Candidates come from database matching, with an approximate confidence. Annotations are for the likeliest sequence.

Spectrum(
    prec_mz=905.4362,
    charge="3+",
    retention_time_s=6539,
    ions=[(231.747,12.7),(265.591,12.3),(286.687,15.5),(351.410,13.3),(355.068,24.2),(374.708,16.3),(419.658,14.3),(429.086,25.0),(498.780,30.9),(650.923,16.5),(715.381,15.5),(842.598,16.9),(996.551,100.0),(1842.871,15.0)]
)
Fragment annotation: 498.780 y9²⁺; 715.381 y6; 996.551 y9
Top hit: DAC[+57.0215]FTSLM[+15.9949]NTLM[+15.9949]TSLPALVQQQGR
Chance of being right: 60%
Alternatives: anything else, 40%

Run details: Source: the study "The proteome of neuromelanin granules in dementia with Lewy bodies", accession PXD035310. Derived from Homo sapiens. Digestion enzyme: trypsin. Spectra from Orbitrap Fusion Lumos, fragmentation method HCD.